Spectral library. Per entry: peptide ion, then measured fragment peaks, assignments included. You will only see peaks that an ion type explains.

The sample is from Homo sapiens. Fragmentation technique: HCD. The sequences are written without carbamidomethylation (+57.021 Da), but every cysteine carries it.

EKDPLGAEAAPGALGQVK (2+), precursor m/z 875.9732
	129.103 = 24 [y1-H2O]
	147.114 = 4 [y1]
	201.089 = 2 [internal AE]
	240.135 = 23 [b2-H2O]
	246.183 = 4 [y2]
	258.148 = 6 [b2]
	272.126 = 4 [internal AEA]
	339.204 = 6 [internal PLGA]
	355.164 = 18 [b3-H2O]
	373.176 = 31 [b3]
	383.193 = 4 [internal DPLG]
	431.265 = 15 [y4]
	468.250 = 13 [internal PLGAE]
	544.347 = 6 [y5]
	689.896 = 48 [y15 2+]
	711.377 = 6 [b7]
	747.409 = 4 [y16 2+]
	769.462 = 100 [y8]
	811.455 = 4 [y17 2+]
	866.974 = 23 [p-H2O 2+]
	911.541 = 19 [y10]
	964.479 = 11 [b10-H2O]
	982.489 = 17 [b10]
	1040.577 = 22 [y11]
	1111.622 = 17 [y12]
	1168.634 = 49 [y13]
	1281.740 = 5 [y14]
	1378.780 = 40 [y15]
	1493.801 = 7 [y16]
ID confidence: fairly confident

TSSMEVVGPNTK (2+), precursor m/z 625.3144
	102.056 = 5 [immonium E]
	104.054 = 5 [immonium M]
	129.103 = 9 [y1-H2O]
	147.114 = 12 [y1]
	161.093 = 33 [a2]
	171.077 = 20 [b2-H2O]
	189.088 = 25 [b2]
	191.086 = 10 [internal SM-CO]
	212.104 = 5 [internal PN]
	219.081 = 11 [internal SM]
	248.163 = 5 [y2]
	258.110 = 44 [b3-H2O]
	261.091 = 11 [internal ME]
	276.120 = 17 [b3]
	330.112 = 5 [internal SME-H2O]
	348.124 = 14 [internal SME]
	370.174 = 4 [internal GPNT]
	389.156 = 4 [b4-H2O]
	447.191 = 4 [internal SMEV]
	459.258 = 28 [y4]
	516.281 = 100 [y5]
	518.195 = 5 [b5-H2O]
	536.205 = 11 [b5]
	597.336 = 4 [y6-H2O]
	615.351 = 74 [y6]
	617.263 = 5 [b6-H2O]
	714.419 = 57 [y7]
	825.446 = 9 [y8-H2O]
	843.464 = 54 [y8]
	974.497 = 14 [y9]
	1061.536 = 34 [y10]
ID confidence: confident

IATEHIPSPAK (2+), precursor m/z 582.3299
	110.072 = 40 [immonium H]
	129.103 = 27 [y1-H2O]
	130.087 = 23 [y1-NH3]
	147.114 = 40 [y1]
	157.134 = 31 [a2]
	169.098 = 10 [internal PA]
	185.093 = 8 [internal PS]
	185.129 = 32 [b2]
	223.157 = 36 [internal HI-CO]
	251.151 = 30 [internal HI]
	267.111 = 7 [internal EH]
	268.167 = 13 [b3-H2O]
	286.178 = 9 [b3]
	315.204 = 52 [y3]
	368.160 = 14 [internal TEH]
	375.223 = 18 [y7 2+]
	402.238 = 11 [y4]
	439.198 = 8 [internal ATEH]
	439.744 = 6 [y8 2+]
	490.269 = 33 [y9 2+]
	499.291 = 100 [y5]
	516.782 = 13 [y10-H2O 2+]
	524.283 = 15 [a5]
	525.785 = 41 [y10 2+]
	534.267 = 8 [b5-H2O]
	552.281 = 41 [b5]
	573.324 = 14 [p-H2O 2+]
	612.378 = 24 [y6]
	637.369 = 10 [a6]
	665.365 = 44 [b6]
	749.436 = 27 [y7]
	849.454 = 10 [b8]
	878.475 = 9 [y8]
	979.526 = 28 [y9]
	1050.560 = 8 [y10]
ID confidence: confident